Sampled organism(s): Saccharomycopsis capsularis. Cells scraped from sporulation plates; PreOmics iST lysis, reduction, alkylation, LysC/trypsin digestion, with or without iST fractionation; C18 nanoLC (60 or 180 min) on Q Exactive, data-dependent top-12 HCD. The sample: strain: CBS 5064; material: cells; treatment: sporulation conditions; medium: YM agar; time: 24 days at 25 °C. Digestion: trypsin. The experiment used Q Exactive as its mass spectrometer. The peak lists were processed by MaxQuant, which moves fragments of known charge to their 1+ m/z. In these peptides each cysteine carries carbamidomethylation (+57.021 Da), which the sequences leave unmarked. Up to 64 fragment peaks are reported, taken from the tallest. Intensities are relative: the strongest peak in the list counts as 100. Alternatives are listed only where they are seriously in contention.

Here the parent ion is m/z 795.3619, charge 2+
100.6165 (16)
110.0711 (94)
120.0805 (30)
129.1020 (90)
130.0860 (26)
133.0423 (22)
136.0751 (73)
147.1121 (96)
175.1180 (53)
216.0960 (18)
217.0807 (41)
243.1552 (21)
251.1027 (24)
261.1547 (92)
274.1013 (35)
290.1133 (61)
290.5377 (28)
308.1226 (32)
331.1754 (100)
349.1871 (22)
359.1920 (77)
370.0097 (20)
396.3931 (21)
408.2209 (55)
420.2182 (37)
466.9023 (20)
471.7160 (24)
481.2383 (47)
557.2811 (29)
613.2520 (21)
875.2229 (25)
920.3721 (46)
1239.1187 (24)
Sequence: YSGVCHTDLHAW(ox)K
Reliability: very likely
Runners-up: -
PTMs: oxidation on W12; Chemical formula: C70H100N20O21S; Theoretical neutral mass: 1588.7093 Da; Share of listed intensity explained: 53%; Bonds covered: 7 of 12; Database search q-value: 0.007; Measured neutral mass: 1588.709 Da; Residues whose order the peaks leave open: Y1-S2, V4-D8
Annotation: y2-H2O+ 331.18 | y1+ 147.11 | immonium H 110.07 | y1-H2O+ 129.10 | immonium Y 136.08 | b3-H2O+ 290.11 | b8+ 920.37 | y3+ 420.22 | b3+ 308.12 | y4+ 557.28 | y1-NH3+ 130.09 | b2+ 251.10 | y2+ 349.19 | immonium C(cam) 133.04